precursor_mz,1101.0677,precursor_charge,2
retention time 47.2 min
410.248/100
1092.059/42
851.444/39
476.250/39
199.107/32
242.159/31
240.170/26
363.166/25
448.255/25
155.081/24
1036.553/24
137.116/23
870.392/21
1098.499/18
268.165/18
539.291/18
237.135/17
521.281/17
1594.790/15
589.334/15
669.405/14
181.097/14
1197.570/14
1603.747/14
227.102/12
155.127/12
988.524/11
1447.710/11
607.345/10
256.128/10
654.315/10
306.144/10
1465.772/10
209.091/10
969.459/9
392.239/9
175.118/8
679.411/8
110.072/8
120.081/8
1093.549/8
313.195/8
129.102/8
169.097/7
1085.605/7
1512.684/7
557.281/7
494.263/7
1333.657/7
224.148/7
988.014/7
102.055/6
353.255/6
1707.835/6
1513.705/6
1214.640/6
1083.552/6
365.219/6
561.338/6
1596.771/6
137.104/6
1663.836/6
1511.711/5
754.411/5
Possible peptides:
1. EPPGLIFNK(+8)VEVSEDEPASK(+8): confident
Calculated mass: 2200.1234 Da; Mass error: -1.2 ppm; Bond coverage: 15 of 19; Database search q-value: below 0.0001; Protein match: Surfeit locus protein 6 (SURF6, O75683); Protein's organism: Homo sapiens
Ions assigned:
ion	m/z
a1	102.055
immonium F	120.081
y1-H2O	137.116
int PG	155.081
y1	155.127
int PA	169.097
a2	199.107
b2-H2O	209.091
y2-H2O	224.148
b2	227.102
y2	242.159
int PAS	256.128
int PGL	268.165
b3-H2O	306.144
y3	313.195
b4-H2O	363.166
int PPGL	365.219
y4-H2O	392.239
y4	410.248
b5-H2O	476.250
b5	494.263
y5-H2O	521.281
y5	539.291
b6-H2O	589.334
b6	607.345
y6	654.315
b7	754.411
y8	870.392
y9	969.459
y18++	988.014
y18++ M+1	988.524
y19++	1036.553
parent-H2O++	1092.059
y10	1098.499
y11	1197.570
y13	1447.710
y14	1594.790

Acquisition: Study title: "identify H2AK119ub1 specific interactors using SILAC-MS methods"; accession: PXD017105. The biological material was derived from Homo sapiens. Sample conditions: strain: HEK293T; material: nuclear extract pull-down; extract: mononucleosome pull-down, in-gel digest; bait: H2AK119ub1 mononucleosome and unmodified H2A mononucleosome mixed. Proteins were proteolysed with trypsin. For these measurements the instrument was Q Exactive and fragmentation was done by HCD.